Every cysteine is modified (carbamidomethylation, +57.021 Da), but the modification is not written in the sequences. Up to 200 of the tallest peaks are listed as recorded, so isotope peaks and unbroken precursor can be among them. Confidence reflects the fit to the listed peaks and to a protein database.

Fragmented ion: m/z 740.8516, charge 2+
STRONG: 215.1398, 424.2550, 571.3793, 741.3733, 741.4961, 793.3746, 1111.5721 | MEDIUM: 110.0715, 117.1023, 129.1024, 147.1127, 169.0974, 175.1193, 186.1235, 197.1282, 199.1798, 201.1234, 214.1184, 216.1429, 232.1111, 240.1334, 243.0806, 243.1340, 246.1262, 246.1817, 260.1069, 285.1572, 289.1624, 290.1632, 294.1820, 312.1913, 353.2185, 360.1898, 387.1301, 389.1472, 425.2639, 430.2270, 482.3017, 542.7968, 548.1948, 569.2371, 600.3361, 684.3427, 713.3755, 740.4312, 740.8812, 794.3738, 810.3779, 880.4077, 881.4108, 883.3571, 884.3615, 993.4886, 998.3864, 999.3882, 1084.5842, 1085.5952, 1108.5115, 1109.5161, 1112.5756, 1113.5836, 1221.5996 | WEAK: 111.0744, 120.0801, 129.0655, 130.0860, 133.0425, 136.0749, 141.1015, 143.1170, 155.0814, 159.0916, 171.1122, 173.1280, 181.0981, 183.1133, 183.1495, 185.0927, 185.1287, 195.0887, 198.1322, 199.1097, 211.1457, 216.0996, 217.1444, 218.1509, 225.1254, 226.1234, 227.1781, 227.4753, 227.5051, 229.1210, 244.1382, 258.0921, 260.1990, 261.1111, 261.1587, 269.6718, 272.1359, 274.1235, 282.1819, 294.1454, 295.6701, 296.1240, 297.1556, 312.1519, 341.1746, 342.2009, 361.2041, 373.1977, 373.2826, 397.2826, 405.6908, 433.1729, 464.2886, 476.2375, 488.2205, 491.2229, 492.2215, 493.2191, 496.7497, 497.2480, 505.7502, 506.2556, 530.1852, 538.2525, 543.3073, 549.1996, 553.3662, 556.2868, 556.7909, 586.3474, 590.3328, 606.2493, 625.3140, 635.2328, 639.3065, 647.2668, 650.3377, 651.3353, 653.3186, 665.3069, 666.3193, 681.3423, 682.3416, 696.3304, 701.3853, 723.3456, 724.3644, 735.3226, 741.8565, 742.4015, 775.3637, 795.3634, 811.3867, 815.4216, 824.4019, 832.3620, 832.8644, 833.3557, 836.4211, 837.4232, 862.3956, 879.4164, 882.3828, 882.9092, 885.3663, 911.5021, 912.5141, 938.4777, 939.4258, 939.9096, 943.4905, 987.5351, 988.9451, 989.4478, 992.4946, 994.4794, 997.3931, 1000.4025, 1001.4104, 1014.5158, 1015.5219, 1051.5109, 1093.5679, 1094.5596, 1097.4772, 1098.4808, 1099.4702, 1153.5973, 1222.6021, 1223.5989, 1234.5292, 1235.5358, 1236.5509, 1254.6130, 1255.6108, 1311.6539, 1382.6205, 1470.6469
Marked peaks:
m/z 147.1127: y1+ +K
m/z 246.1817: y2+ +V
m/z 361.2041: y3+ +N[Deamidated]
m/z 476.2375: y4+ +D
m/z 793.3746: y7+ +PGY
m/z 880.4077: y8+ +S
m/z 993.4886: y9+ +L
m/z 1108.5115: y10+ +D
m/z 1221.5996: y11+ +L
m/z 260.1069: b2+ +VC
m/z 488.2205: b4+ +LD
m/z 129.1024: y1-H2O+
m/z 130.0860: y1-NH3+
m/z 775.3637: y7-H2O+
m/z 862.3956: y8-H2O+
m/z 824.4019: b8-H2O+
m/z 232.1111: a2+
m/z 133.0425: immonium C(cam)
m/z 136.0749: immonium Y
m/z 261.1111: b2+ iso1
m/z 794.3738: y7+ iso1
m/z 881.4108: y8+ iso1
m/z 1109.5161: y10+ iso1
m/z 1222.6021: y11+ iso1
m/z 1223.5989: y11+ iso2
Possible identities:
* VCLDLSPGYDN[Deamidated]VK - 98%
Formula: C64H101N15O23S; Monoisotopic mass: 1479.6915 Da; Mass error: -2.0 ppm; Explained intensity: 15%; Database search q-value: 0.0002; Species: Bos taurus; Residues the ladder does not order: V1-C2, P7-Y9

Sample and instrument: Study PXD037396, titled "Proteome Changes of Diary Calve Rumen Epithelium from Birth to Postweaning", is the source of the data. Organism(s): Bos taurus. Recorded for this sample: strain: Holstein; material: rumen epithelium. Enzyme: trypsin. Instrument used: Q Exactive HF. Fragmentation used: HCD.